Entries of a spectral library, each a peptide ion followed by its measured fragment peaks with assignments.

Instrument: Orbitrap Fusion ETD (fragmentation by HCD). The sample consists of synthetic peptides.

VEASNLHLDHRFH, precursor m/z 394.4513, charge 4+
102.055 18 <immonium E>
110.071 100 <immonium H>
120.081 28 <immonium F>
129.102 22
130.086 11
131.081 10 <int(AS-CO)>
136.076 5
147.113 13
155.081 27
156.076 35 <y1+>
159.077 10 <int(AS)>
166.061 5
173.092 17
175.119 5
183.077 11
183.113 8
191.117 4
200.139 4
201.123 50 <a2+>
202.083 16 <int(SN)>
223.156 11 <int(LH-CO)>
229.118 22 <b2+>
230.127 19 <y3++>
233.165 5
251.150 26 <int(LH)>
270.108 5
273.119 5 <int(ASN)>
275.654 6
276.150 5
277.140 6
285.136 5 <y2-H2O+>
290.143 6 <y4-NH3++>
294.167 9 <int(HR)>
298.656 89 <y4++>
303.144 9 <y2+>
316.182 11
321.118 6
339.130 5
348.164 8
349.160 7
356.165 6
358.210 5
365.192 5 <int(NLH)>
366.179 17 <int(HLD)>
384.150 5
403.705 4 <y6-H2O++>
407.201 4
412.711 25 <y6++>
420.207 5
424.224 6
425.885 7 <y10+++>
434.224 6
441.230 6 <y3-H2O+>
442.224 4
452.225 7 <int(SNLH)>
459.246 46 <y3+>
469.250 5
472.236 7 <y7-H2O++>
479.257 7 <int(LHLD)>
480.896 9
481.240 56 <y7++>
486.235 6
486.573 9
487.243 8
494.291 4
523.262 7
526.273 6
537.783 20 <y8++>
553.787 5
561.277 9
565.306 5
569.790 12
574.271 5
577.778 5
578.282 7
586.294 6 <y9-NH3++>
593.303 4
594.804 18 <y9++>
596.304 56 <y4+>
600.284 9
610.327 6
629.309 8 <y10-H2O++>
629.810 15 <y10-NH3++>
634.293 4
635.297 5
638.320 45 <y10++>
641.329 7
643.307 5
643.808 7
661.331 5
673.839 9 <y11++>
680.331 11
687.357 6
711.330 21 <y5+>
751.374 12 <b7+>
807.393 4 <y6-NH3+>
824.415 32 <y6+>
834.396 6
862.410 9
961.477 9 <y7+>
Reliability: very high, 99%

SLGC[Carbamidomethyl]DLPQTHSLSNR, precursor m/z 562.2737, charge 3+
101.071 3 <immonium Q>
102.055 2
110.072 13 <immonium H>
120.081 20
129.102 10
133.043 3 <immonium C(cam)>
136.076 9
147.113 9
147.414 4
147.427 3
159.077 2
169.134 3
173.128 94 <a2+>
173.141 3
175.119 3 <y1+>
178.218 6
191.118 7
197.128 3
199.107 2
199.179 3
200.140 4
201.123 25 <b2+>
207.113 8
218.059 7 <int(GC[Carbamidomethyl])>
219.150 2
226.119 3 <int(PQ)>
233.129 6
233.165 2
235.108 2
240.134 2 <b3-H2O+>
242.076 7
242.150 2
244.165 4
249.124 2
258.144 6 <b3+>
276.065 2 <int(C[Carbamidomethyl]D)>
333.085 25 <int(GC[Carbamidomethyl]D)>
360.711 2
376.196 3 <y3+>
418.177 8 <b4+>
425.233 21
439.217 4
444.720 3
446.171 2 <int(LGC[Carbamidomethyl]D)>
462.731 2 <y8-H2O++>
470.558 2
474.762 14
476.561 3 <y12+++>
478.269 3
489.275 3 <y4+>
509.258 2
511.264 6 <y9-H2O++>
511.758 2 <y9-NH3++>
514.268 3
516.287 6
520.267 81 <y9++>
525.287 3
530.280 3
544.283 2
544.594 4
553.290 3
553.763 3
556.275 3 <p-H2O+++>
567.805 2 <y10-H2O++>
576.309 13 <y5+>
576.809 27 <y10++>
625.318 2 <y11-H2O++>
625.818 2 <y11-NH3++>
634.322 23 <y11++>
645.821 2
657.683 3
685.865 3
686.340 2
697.364 3
713.366 14 <y6+>
714.340 14 <y12++>
718.871 2
720.849 3
725.367 2
725.871 3
728.879 3
732.878 4
733.855 8 <y13-H2O++>
734.369 3 <y13-H2O++ iso1>
740.385 8
741.373 3
742.848 100 <y13++>
769.406 3
806.387 2
814.425 12 <y7+>
822.390 3
862.439 3
863.413 3
877.439 2
878.440 2
909.377 3
1026.493 2
1027.510 3
1039.530 42 <y9+>
1039.756 2
Reliability: very high, 99%

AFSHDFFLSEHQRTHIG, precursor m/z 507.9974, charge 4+
102.055 3 <immonium E>
110.071 22 <immonium H>
120.081 100 <immonium F>
125.868 2
127.002 2
129.102 12
130.086 3
136.076 5
143.118 4
147.113 9
147.400 3
147.415 9
155.081 3
178.220 6
189.123 5 <y2+>
191.117 56 <a2+>
201.124 5 <int(LS)>
207.113 5
215.139 4
219.113 12 <b2+>
225.098 23 <int(SH)>
229.119 3
233.164 3
259.322 3
326.175 3
330.644 3
333.176 4
339.155 17
340.125 4 <int(SHD)>
382.669 3
387.193 5
393.209 4 <y10+++>
404.178 3
412.690 24
422.742 27
424.724 24 <y7++>
438.707 15
450.737 3
451.234 4
480.236 4 <y8-H2O++>
481.250 10
487.192 6 <int(FSHD)>
489.249 10 <y8++>
489.757 3 <y8++ iso1>
495.250 23
499.267 3
503.250 3
523.759 5 <y9-H2O++>
524.259 5 <y9-NH3++>
532.590 5
532.765 82 <y9++>
541.587 11
551.795 4
558.233 11 <b5+>
569.280 5
569.608 5
575.283 40 <y14+++>
579.276 3
580.301 6 <y10-H2O++>
580.793 9 <y10-NH3++>
583.331 5 <y5+>
586.949 4
589.307 58 <y10++>
590.611 4
598.287 10
600.318 5
604.291 79 <y15+++>
608.305 3
611.337 5
634.258 9
640.318 4
653.316 44 <y16+++>
662.841 18 <y11++>
668.351 5
677.301 5 <a6+>
700.327 4
704.839 5
705.297 33 <b6+>
711.378 19 <y6+>
712.394 5
736.373 18 <y12++>
793.887 42 <y13++>
848.438 10 <y7+>
852.366 24 <b7+>
853.390 4
862.423 5 <y14++>
876.406 5
1064.533 3 <y9+>
Reliability: very high, 99%